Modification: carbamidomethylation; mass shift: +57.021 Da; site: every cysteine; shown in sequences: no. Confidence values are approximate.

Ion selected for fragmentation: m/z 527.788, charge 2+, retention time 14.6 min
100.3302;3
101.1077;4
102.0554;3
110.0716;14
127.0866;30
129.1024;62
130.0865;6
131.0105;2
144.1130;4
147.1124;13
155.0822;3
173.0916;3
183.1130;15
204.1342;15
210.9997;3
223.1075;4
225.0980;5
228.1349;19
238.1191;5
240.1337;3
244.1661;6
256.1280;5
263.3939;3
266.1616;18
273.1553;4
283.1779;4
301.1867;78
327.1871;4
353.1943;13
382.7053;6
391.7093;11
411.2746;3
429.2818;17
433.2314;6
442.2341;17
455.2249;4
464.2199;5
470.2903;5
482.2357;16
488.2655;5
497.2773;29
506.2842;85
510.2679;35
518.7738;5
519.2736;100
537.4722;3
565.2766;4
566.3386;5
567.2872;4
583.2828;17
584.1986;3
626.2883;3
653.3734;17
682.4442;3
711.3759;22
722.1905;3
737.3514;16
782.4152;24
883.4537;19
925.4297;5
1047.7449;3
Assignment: (carb)-KTESHKPGK
Conf.: 0.99
PTMs: carbamylation on the N-terminus; Elemental formula: C44H75N15O15; Calculated mass: 1053.5567 Da; Species: Homo sapiens; Residues whose order the peaks leave open: none
Interpreted peaks: {"Imm-K": 101.1077, "Imm-E": 102.0554, "Imm-H": 110.0716, "internal PG-CO": 127.0866, "y1-H2O": 129.1024, "y1-NH3": 130.0865, "a1": 144.1130, "y1": 147.1124, "internal PG": 155.0822, "y2": 204.1342, "internal SH": 225.0980, "b2-NH3": 256.1280, "internal HK": 266.1616, "b2": 273.1553, "y3-H2O": 283.1779, "y3": 301.1867, "y6²⁺": 327.1871, "internal SHK": 353.1943, "y7-H2O²⁺": 382.7053, "y7²⁺": 391.7093, "y4": 429.2818, "y8-H2O²⁺": 433.2314, "y8²⁺": 442.2341, "internal ESHK": 482.2357, "precursor-NH3²⁺": 519.2736, "y5": 566.3386, "b5": 626.2883, "y6": 653.3734, "b6-NH3": 737.3514, "y7": 782.4152, "y8": 883.4537}

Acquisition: The sample material stems from Homo sapiens. The sample: material: cell line; strain: SNU119. For digestion, trypsin was used. Precursors were fragmented using HCD.